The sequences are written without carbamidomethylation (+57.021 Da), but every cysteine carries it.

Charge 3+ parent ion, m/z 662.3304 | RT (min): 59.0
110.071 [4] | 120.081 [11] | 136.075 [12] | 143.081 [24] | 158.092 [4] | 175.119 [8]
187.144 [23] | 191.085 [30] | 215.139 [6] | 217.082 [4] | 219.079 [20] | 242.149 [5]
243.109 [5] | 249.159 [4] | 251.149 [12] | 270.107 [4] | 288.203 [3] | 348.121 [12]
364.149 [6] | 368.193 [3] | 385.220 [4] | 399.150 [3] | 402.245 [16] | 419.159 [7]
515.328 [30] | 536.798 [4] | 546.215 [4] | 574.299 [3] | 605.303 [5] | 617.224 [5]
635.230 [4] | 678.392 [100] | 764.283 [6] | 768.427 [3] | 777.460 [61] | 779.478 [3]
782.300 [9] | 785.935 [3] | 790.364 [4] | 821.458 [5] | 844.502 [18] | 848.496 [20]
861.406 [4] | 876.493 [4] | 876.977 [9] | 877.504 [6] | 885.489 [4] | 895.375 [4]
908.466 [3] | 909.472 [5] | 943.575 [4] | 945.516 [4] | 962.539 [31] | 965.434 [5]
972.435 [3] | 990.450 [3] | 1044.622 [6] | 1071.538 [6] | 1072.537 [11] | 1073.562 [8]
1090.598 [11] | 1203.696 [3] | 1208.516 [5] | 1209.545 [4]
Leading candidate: SMEASEFLQNAVYINLR
Confidence in the match: secure, 99%
Mass error: -1.5 ppm
Bond coverage: 14 of 16
Species: Homo sapiens
Residues whose order the peaks leave open: S1-M2, S5-E6
Identified fragments:
110.071 [4] = none | 120.081 [11] = F immonium | 136.075 [12] = Y immonium | 143.081 [24] = none | 158.092 [4] = y1-17 | 175.119 [8] = y1
187.144 [23] = none | 191.085 [30] = a2 | 215.139 [6] = none | 217.082 [4] = int. SE | 219.079 [20] = b2 | 242.149 [5] = int. LQ
243.109 [5] = int. QN | 249.159 [4] = none | 251.149 [12] = none | 270.107 [4] = none | 288.203 [3] = y2 | 348.121 [12] = b3
364.149 [6] = int. SEF | 368.193 [3] = none | 385.220 [4] = y3-17 | 399.150 [3] = none | 402.245 [16] = y3 | 419.159 [7] = b4
515.328 [30] = y4 | 536.798 [4] = none | 546.215 [4] = none | 574.299 [3] = none | 605.303 [5] = none | 617.224 [5] = b6-18
635.230 [4] = b6 | 678.392 [100] = y5 | 764.283 [6] = b7-18 | 768.427 [3] = none | 777.460 [61] = y6 | 779.478 [3] = none
782.300 [9] = b7 | 785.935 [3] = none | 790.364 [4] = none | 821.458 [5] = none | 844.502 [18] = none | 848.496 [20] = y7
861.406 [4] = none | 876.493 [4] = none | 876.977 [9] = none | 877.504 [6] = none | 885.489 [4] = none | 895.375 [4] = none
908.466 [3] = none | 909.472 [5] = none | 943.575 [4] = none | 945.516 [4] = y8-17 | 962.539 [31] = y8 | 965.434 [5] = none
972.435 [3] = none | 990.450 [3] = none | 1044.622 [6] = none | 1071.538 [6] = none | 1072.537 [11] = none | 1073.562 [8] = y9-17
1090.598 [11] = y9 | 1203.696 [3] = none | 1208.516 [5] = b11 | 1209.545 [4] = none

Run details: The sample comes from Homo sapiens. The protein sample was treated with trypsin for digestion. Tandem mass spectra were obtained by HCD.